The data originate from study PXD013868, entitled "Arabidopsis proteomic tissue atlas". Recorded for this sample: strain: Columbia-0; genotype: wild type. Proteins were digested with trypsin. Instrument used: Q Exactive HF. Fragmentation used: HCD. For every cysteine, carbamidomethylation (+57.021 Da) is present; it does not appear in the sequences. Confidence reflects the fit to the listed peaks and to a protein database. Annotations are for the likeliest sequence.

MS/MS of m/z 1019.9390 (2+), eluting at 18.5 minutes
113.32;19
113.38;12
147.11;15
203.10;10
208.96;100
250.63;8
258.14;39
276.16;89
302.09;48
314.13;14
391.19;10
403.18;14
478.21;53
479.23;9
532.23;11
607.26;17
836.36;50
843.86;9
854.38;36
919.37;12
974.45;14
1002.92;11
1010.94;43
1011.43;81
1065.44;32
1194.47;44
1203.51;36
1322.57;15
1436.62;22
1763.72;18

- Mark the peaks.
  147.11 (y1 +K) | 276.16 (y2 +E) | 391.19 (y3 +D) | 478.21 (y4 +S) | 607.26 (y5 +E) | 836.36 (y7 +TQ) | 1065.44 (y9 +ND) | 1194.47 (y10 +E) | 1322.57 (y11 +K) | 1436.62 (y12 +N) | 854.38 (y15^2+ +AEA) | 203.10 (b2 +TT) | 403.18 (b4 +EA) | 532.23 (b5 +E) | 974.45 (b9) | 1203.51 (b11 +ND) | 1763.72 (b16) | 258.14 (y2-18) | 314.13 (b3-18) | 1010.94 (p-18^2+) | 1011.43 (p-17^2+)

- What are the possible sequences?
  1. TTEAEANKENDTQESDEK - confident

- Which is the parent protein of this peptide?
  Methyl-CpG-binding domain-containing protein 10 (MBD10, Q9XI36), residues 309 to 326 (other genes whose proteins hold it: 2).